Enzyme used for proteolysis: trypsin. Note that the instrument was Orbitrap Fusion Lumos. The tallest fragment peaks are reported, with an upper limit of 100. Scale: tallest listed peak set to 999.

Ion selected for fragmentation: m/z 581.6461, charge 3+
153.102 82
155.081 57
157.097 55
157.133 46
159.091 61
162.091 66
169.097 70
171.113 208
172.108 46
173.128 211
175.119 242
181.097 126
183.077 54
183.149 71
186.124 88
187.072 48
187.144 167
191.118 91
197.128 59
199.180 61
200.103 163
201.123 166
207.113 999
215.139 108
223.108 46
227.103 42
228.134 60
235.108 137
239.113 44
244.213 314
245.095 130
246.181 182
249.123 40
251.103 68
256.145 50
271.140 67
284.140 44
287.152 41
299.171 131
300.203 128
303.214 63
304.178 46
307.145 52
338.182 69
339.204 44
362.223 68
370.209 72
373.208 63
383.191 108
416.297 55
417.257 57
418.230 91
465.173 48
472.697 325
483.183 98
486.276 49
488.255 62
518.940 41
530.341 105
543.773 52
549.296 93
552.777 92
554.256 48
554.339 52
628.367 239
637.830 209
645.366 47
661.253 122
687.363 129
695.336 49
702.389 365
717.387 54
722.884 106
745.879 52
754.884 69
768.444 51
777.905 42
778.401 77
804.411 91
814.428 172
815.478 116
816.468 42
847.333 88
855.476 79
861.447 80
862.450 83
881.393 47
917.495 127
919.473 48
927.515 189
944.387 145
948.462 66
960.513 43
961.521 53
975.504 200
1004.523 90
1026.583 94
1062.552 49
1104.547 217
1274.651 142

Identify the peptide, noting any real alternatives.
VAQAVGIEC(cam)IGDLNKR
ID confidence: 0.99

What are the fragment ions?
702.389 = y6, 175.119 = y1, 1104.547 = y9, 637.830 = y11^2+, 171.113 = b2, 975.504 = y8, 1274.651 = y11, 299.171 = b3, 687.363 = y12^2+, 815.478 = y7, 722.884 = y13^2+, 530.341 = y4, 552.777 = y9^2+, 153.102 = b2-H2O, 778.401 = y14-NH3^2+, 370.209 = b4, 271.140 = int AQA, 303.214 = y2, 488.255 = y8^2+, 228.134 = int AVG, 417.257 = y3, 543.773 = y9-H2O^2+, 645.366 = y5, 777.905 = y14-H2O^2+
Looks chimeric with: SFEDTHVIGEPIGDVK [z=3] - 235.108 = b2, 246.181 = y2, 418.230 = y4, 628.367 = y6, 814.428 = y8, 927.515 = y9, 1026.583 = y10